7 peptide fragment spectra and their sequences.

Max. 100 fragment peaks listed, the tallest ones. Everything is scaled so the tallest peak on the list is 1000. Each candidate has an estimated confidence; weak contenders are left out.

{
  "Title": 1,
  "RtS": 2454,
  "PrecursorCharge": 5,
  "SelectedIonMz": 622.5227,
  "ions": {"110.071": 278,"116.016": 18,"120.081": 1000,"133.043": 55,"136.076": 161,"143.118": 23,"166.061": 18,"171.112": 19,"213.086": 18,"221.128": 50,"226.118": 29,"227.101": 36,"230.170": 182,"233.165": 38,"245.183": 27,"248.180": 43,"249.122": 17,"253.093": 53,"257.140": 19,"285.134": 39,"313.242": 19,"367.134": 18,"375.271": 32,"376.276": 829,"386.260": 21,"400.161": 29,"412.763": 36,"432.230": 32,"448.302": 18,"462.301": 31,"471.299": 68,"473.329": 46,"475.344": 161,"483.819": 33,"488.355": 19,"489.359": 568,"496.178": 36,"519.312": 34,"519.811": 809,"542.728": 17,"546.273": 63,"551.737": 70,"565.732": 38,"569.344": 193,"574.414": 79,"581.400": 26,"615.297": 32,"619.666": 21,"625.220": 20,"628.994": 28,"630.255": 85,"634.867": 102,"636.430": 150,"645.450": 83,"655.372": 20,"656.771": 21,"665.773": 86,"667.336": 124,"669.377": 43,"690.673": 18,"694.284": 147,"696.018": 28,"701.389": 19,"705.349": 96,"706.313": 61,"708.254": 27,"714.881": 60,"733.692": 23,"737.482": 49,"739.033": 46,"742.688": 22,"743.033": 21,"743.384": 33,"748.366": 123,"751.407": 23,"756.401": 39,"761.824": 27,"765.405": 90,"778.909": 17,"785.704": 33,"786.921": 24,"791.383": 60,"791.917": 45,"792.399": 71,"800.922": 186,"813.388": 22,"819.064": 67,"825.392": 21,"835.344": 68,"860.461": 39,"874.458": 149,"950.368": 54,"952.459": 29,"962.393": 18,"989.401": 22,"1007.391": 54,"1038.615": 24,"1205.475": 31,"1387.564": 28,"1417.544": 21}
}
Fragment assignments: 120.08 = imm(F) | 376.28 = y1 | 519.81 = b7++ | 489.36 = y2 | 110.07 = imm(H) | 569.34 = b8++ | 800.92 = b12++ | 230.17 = cleaved tag | 636.43 = y3 | 874.46 = b13++ | 667.34 = b15+++ | 748.37 = b17+++ | 634.87 = b9++ | 705.35 = b16+++ | 765.41 = b11++ | 791.38 = b18+++ | 714.88 = b10++ | 133.04 = imm(C(cam)) | 253.09 = internal-HD | 221.13 = internal-TF-CO | 737.48 = y4 | 791.92 = b12-H2O++ | 756.40 = b11-H2O++ | 285.13 = internal-FH | 496.18 = internal-HDNE | 412.76 = b5++ | 227.10 = internal-PE | 462.30 = b6++ | 400.16 = internal-FHD | 628.99 = b14+++ | 245.18 = y2++ | 581.40 = b3-NH3 | 1038.62 = b7 | 257.14 = internal-FH-CO | 367.13 = internal-HDN | 249.12 = internal-TF
Assignment: (tmt)-LVRPEVDVMC(cam)TAFHDNEETFLK(tmt) - confident

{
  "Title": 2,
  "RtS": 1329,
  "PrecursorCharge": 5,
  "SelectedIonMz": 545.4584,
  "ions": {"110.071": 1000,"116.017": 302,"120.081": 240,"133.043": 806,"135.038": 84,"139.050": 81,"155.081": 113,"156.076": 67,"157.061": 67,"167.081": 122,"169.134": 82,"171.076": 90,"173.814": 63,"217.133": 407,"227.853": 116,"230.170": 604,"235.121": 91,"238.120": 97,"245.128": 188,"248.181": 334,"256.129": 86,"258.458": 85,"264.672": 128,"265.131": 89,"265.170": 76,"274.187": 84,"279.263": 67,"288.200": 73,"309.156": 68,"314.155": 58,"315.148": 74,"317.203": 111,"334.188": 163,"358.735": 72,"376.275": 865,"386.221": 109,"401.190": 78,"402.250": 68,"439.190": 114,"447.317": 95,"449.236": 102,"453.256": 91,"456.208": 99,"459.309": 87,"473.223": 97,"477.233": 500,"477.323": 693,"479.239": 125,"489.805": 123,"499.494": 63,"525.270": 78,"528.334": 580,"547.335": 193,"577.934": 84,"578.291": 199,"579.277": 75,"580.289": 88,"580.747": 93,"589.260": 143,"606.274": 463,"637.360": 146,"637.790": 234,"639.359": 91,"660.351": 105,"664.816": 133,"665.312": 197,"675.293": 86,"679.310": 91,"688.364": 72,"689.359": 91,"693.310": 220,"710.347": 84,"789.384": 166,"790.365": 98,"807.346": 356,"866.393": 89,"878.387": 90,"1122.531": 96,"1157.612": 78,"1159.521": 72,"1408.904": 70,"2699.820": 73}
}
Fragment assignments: 110.07 = imm(H) | 376.28 = y1 | 133.04 = imm(C(cam)) | 477.32 = y2 | 230.17 = cleaved tag | 477.23 = b2 | 606.27 = b3 | 807.35 = b5 | 120.08 = imm(F) | 693.31 = b4 | 578.29 = y13+++ | 665.31 = a4 | 334.19 = internal-PVH | 637.36 = y3 | 317.20 = b1 | 449.24 = a2 | 456.21 = internal-PGTAE | 238.12 = internal-PGT-H2O | 459.31 = y2-H2O | 256.13 = internal-PGT | 675.29 = b4-H2O
Assignment: (tmt)-SC(cam)ESNSPFPVHPGTAEC(cam)C(cam)TK(tmt) - fairly confident

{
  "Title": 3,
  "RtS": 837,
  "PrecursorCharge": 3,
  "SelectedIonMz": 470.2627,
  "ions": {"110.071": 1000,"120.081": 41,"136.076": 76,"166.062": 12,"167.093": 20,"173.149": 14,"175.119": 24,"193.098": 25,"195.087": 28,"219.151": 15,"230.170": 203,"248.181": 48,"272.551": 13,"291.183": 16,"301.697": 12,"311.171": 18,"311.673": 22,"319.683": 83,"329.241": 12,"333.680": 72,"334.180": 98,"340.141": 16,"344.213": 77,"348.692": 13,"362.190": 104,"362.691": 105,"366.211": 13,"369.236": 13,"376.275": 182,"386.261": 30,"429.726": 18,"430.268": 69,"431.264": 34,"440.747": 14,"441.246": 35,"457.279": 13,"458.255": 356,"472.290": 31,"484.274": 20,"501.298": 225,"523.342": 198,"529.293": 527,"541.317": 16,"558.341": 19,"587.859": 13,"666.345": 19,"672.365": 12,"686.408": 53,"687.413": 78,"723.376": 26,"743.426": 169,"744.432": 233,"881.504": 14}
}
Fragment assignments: 110.07 = imm(H) | 529.29 = b3 | 458.26 = b2 | 501.30 = a3 | 230.17 = cleaved tag | 523.34 = y2 | 376.28 = y1 | 743.43 = y4 | 362.19 = b5++ | 344.21 = b1 | 136.08 = imm(Y) | 333.68 = b4++ | 686.41 = y3 | 120.08 = imm(F) | 195.09 = internal-HG | 723.38 = b5 | 167.09 = internal-HG-CO | 666.35 = b4 | 440.75 = y5++
Assignment: (tmt)-NNAHGYFK(tmt) - confident

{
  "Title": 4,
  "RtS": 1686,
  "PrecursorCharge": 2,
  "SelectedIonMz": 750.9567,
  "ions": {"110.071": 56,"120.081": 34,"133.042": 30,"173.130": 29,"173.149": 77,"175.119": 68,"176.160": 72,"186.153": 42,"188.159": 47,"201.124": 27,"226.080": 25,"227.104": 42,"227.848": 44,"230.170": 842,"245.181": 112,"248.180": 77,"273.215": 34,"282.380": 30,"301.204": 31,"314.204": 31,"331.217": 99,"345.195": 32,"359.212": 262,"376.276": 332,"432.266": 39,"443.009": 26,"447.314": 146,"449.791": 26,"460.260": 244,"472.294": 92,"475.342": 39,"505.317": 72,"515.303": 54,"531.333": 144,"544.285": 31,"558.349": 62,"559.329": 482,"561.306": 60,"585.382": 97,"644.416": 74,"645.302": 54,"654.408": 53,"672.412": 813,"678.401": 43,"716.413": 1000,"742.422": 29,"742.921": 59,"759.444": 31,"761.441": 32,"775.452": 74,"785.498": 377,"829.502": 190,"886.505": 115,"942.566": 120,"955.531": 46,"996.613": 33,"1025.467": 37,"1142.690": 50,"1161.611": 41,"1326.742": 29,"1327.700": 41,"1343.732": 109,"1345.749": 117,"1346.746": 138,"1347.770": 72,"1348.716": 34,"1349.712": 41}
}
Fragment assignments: 716.41 = y4 | 230.17 = cleaved tag | 672.41 = b4 | 559.33 = b3 | 785.50 = b5 | 376.28 = y1 | 359.21 = b1 | 460.26 = b2 | 829.50 = y5 | 531.33 = a3 | 942.57 = y6 | 331.22 = a1 | 644.42 = a4 | 505.32 = y2 | 654.41 = b4-H2O | 1142.69 = y8 | 432.27 = a2 | 173.13 = internal-TV-CO | 201.12 = internal-TV
Assignment: (tmt)-ETVIIPNEK(tmt) - confident

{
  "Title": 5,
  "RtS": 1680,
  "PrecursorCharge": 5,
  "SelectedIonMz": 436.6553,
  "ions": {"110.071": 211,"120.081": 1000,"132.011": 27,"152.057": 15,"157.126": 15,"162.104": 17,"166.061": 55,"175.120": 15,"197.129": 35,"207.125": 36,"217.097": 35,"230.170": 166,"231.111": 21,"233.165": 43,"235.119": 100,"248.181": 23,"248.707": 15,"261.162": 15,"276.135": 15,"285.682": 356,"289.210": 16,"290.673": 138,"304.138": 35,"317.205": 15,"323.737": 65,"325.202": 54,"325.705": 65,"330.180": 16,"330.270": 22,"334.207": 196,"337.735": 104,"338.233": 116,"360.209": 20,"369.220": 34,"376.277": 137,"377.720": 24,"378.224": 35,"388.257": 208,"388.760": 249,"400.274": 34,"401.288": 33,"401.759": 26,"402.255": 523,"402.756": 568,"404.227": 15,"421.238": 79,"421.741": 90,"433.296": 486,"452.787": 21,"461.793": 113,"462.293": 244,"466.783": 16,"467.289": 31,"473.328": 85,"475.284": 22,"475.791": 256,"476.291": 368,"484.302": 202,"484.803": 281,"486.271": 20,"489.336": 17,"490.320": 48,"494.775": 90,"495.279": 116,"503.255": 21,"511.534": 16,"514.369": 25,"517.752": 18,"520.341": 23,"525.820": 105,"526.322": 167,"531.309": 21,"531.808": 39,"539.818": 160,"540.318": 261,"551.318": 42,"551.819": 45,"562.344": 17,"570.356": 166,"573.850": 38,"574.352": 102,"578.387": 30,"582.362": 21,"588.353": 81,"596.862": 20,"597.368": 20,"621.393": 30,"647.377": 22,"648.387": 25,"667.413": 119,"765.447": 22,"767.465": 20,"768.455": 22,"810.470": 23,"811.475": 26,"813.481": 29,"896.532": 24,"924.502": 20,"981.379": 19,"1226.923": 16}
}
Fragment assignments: 120.08 = imm(F) | 402.26 = b3++ | 433.30 = y2 | 285.68 = y3++ | 475.79 = b4++ | 110.07 = imm(H) | 334.21 = y4++ | 570.36 = y3 | 230.17 = cleaved tag | 539.82 = b5++ | 376.28 = y1 | 667.41 = y4 | 337.74 = b2++ | 235.12 = internal-PH | 494.78 = y7++ | 421.24 = y6++ | 551.82 = y8++ 13C | 233.17 = internal-LF-CO | 551.32 = y8++ | 207.13 = internal-PH-CO | 377.72 = y5++ | 531.31 = b5-NH3++ | 330.18 = y7+++ | 466.78 = b4-H2O++ | 289.21 = a1 | 261.16 = internal-LF | 276.14 = internal-FQ | 317.21 = b1
Assignment: (tmt)-SK(tmt)EFQLFSSPHGK(tmt) - confident

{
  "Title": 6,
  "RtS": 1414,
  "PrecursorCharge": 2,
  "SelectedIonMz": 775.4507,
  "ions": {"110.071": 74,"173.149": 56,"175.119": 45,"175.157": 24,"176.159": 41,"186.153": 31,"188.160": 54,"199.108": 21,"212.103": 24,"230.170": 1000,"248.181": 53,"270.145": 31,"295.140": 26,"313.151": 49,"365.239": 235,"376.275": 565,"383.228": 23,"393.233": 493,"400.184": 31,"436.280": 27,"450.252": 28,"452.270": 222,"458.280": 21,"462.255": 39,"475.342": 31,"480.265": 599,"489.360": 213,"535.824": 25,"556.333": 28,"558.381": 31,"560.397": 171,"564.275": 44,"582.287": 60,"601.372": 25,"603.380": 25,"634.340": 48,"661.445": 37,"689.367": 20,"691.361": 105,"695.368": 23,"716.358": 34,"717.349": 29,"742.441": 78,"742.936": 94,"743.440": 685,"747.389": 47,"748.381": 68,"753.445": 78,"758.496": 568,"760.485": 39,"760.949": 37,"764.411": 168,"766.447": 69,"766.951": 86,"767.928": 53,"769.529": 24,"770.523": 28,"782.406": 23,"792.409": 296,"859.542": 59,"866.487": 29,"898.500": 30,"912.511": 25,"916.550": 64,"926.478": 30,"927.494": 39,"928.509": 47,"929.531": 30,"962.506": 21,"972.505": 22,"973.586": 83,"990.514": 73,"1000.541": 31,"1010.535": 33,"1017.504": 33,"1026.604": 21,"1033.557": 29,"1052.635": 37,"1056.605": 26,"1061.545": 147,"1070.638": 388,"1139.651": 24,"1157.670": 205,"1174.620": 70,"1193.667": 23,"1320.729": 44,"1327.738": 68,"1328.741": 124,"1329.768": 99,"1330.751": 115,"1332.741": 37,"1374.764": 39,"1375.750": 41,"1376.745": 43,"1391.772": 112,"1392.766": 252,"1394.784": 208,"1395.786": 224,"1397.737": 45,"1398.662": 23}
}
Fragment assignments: 230.17 = cleaved tag | 480.27 = b2 | 758.50 = y5 | 376.28 = y1 | 393.23 = b1 | 1070.64 = y9 | 792.41 = b6 | 365.24 = a1 | 452.27 = a2 | 489.36 = y2 | 1157.67 = y10 | 560.40 = y3 | 764.41 = a6 | 1061.55 = b9 | 691.36 = b5 | 766.95 = precursor-H2O++ 13C | 973.59 = y8 | 990.51 = b8 | 1174.62 = b10 | 766.45 = precursor-H2O++ | 859.54 = y6 | 313.15 = internal-PGGT | 634.34 = b4 | 462.26 = b2-H2O | 1052.64 = y9-H2O | 661.45 = y4 | 270.15 = internal-PTA | 1033.56 = a9 | 535.82 = y9++ | 212.10 = internal-PGG | 1139.65 = y10-H2O | 383.23 = internal-PTAI | 972.51 = b8-H2O | 199.11 = internal-TP
Assignment: (tmt)-YSPGGTPTAIK(tmt) - confident

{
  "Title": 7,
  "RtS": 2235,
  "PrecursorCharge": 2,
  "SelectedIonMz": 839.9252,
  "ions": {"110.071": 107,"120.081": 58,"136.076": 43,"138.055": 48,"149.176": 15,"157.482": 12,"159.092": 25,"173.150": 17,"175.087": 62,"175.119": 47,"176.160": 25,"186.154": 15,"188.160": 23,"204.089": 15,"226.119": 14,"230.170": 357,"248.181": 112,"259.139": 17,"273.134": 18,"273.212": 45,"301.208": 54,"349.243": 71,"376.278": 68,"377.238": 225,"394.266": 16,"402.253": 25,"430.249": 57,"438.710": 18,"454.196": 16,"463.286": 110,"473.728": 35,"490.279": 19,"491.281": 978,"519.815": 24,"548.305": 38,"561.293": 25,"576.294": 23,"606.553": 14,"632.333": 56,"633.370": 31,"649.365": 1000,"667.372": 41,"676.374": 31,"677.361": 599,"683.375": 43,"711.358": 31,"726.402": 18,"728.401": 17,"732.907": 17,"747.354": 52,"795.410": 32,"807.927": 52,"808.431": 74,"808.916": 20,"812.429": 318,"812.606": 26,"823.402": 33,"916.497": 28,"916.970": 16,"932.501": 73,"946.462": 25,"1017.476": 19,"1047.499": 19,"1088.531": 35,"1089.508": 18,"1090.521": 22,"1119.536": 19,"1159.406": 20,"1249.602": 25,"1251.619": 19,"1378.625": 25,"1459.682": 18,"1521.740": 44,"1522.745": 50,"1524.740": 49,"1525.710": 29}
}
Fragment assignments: 230.17 = cleaved tag | 932.50 = y8 | 430.25 = b2 | 632.33 = b4 | 301.21 = b1 | 747.35 = b5 | 175.12 = y1 | 273.21 = a1 | 1249.60 = y11 | 402.25 = a2 | 1378.63 = y12 | 159.09 = imm(W) | 946.46 = b7 | 561.29 = b3 | 259.14 = y2-NH3
Assignment: (tmt)-AEMADQASAWLTR - fairly confident

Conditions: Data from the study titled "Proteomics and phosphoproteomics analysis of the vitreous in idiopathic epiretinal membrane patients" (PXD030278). The sample material stems from Homo sapiens. Sample details: material: vitreous humor. Digestion: trypsin. Instrument used: Orbitrap Exploris 480. Fragmentation used: HCD.